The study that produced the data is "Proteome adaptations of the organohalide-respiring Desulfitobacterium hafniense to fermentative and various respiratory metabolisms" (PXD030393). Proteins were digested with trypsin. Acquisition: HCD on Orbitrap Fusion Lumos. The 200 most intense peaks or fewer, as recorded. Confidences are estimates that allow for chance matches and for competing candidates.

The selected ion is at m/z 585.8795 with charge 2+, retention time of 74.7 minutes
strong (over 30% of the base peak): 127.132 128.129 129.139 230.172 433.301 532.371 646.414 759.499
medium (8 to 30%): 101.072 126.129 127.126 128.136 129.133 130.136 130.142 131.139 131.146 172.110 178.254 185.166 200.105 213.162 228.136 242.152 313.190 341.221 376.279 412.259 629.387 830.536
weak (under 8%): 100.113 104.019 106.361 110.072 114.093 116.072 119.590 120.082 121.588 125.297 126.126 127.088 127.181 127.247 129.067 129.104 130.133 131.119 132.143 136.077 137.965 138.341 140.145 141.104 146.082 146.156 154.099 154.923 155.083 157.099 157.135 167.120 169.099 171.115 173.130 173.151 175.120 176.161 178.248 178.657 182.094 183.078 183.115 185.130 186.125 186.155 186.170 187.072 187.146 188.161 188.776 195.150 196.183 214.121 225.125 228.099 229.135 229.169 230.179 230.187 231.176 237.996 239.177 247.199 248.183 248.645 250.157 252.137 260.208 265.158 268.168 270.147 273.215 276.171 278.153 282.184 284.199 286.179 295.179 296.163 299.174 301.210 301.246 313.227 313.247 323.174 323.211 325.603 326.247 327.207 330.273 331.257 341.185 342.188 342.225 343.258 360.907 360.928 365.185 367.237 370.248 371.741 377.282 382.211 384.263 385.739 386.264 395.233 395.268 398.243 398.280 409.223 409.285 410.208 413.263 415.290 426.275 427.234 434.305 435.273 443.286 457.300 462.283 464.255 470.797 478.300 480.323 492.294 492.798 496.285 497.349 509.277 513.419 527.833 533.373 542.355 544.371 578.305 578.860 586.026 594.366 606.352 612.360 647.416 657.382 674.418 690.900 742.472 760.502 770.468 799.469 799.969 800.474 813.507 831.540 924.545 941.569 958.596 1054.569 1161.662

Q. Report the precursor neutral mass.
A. Take the m/z, subtract 1.00728, multiply what remains by 2, and you get 1169.744 Da.

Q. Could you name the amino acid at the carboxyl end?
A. Residue: lysine (K).

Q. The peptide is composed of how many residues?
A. 9 residues in total.

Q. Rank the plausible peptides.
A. VLQALNVGK[+229.1629] (0.99)

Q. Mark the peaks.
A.
376.279 → y1
433.301 → y2
532.371 → y3
646.414 → y4
759.499 → y5
830.536 → y6
958.596 → y7
213.162 → b2
341.221 → b3
412.259 → b4
415.290 → y2-H2O
629.387 → y4-NH3
742.472 → y5-NH3
371.741 → y5-NH3++
813.507 → y6-NH3
941.569 → y7-NH3
527.833 → y8-NH3++
195.150 → b2-H2O
323.211 → b3-H2O
395.233 → b4-NH3
185.166 → a2
313.227 → a3
384.263 → a4
129.104 → int VG-CO
157.099 → int VG
157.135 → int AL-CO
172.110 → int QA-CO
185.130 → int AL
186.125 → int NV-CO
200.105 → int QA
214.121 → int NV
228.136 → int LN
242.152 → int LQ
299.174 → int ALN
313.190 → int LQA
327.207 → int LNV
398.243 → int ALNV
426.275 → int LQAL
427.234 → int QALN
101.072 → imm Q
230.172 → cleaved tag
126.126 → reporter ion
126.129 → reporter ion
127.126 → reporter ion
127.132 → reporter ion
128.129 → reporter ion
128.136 → reporter ion
129.133 → reporter ion
129.139 → reporter ion
130.133 → reporter ion
130.136 → reporter ion
130.142 → reporter ion
131.139 → reporter ion
131.146 → reporter ion
132.143 → reporter ion iso1
186.170 → a2 iso1
231.176 → cleaved tag iso1
342.225 → b3 iso1
377.282 → y1 iso1
413.263 → b4 iso1
434.305 → y2 iso1
533.373 → y3 iso1
647.416 → y4 iso1
760.502 → y5 iso1
831.540 → y6 iso1